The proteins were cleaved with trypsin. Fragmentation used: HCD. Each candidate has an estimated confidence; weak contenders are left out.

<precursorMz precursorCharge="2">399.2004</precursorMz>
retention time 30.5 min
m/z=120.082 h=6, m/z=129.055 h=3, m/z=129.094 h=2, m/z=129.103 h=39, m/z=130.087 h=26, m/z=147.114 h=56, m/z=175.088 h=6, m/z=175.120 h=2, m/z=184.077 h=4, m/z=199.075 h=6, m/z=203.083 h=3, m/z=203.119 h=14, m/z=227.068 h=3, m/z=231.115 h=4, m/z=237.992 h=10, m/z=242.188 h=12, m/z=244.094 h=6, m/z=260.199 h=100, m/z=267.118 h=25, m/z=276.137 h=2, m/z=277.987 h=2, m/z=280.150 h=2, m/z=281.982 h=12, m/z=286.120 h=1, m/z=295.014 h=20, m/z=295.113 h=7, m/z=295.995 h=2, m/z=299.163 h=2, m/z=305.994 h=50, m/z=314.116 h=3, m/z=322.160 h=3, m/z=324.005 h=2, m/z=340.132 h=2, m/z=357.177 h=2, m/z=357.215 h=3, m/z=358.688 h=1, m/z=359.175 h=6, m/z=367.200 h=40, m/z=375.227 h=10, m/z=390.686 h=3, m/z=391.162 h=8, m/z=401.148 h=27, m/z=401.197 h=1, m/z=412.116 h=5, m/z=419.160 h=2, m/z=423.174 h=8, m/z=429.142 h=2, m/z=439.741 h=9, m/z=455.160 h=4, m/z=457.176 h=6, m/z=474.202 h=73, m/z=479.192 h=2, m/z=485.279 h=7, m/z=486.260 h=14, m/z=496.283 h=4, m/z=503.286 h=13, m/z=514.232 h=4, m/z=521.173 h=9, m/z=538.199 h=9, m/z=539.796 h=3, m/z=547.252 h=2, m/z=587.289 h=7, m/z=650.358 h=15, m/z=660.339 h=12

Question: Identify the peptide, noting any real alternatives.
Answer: M[Oxidation]FQDIK 99%

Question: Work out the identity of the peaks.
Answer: 147.114 is y1, 260.199 is y2, 375.227 is y3, 503.286 is y4, 650.358 is y5, 295.113 is b2, 423.174 is b3, 538.199 is b4, 129.103 is y1-H2O, 130.087 is y1-NH3, 242.188 is y2-H2O, 357.215 is y3-H2O, 485.279 is y4-H2O, 486.260 is y4-NH3, 231.115 is b2-CH4SO, 359.175 is b3-CH4SO, 474.202 is b4-CH4SO, 521.173 is b4-NH3, 587.289 is b5-CH4SO, 267.118 is a2, 367.200 is precursor-CH4SO²⁺, 390.686 is precursor-NH3²⁺, 244.094 is int. QD, 276.137 is int. FQ, 357.177 is int. QDI, 391.162 is int. FQD, 120.082 is immonium F

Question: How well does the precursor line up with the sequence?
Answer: Taking 399.1967 as the calculated m/z, the error equals +9.2 ppm.

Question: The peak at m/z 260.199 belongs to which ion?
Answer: m/z 260.199 is assigned as y2, that is, the last 2 residues (IK), charge 1+.

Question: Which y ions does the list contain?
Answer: y1, y2, y3, y4 and y5.

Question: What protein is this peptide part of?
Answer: Cullin-5 (CUL5, Q93034), residues 496 to 501.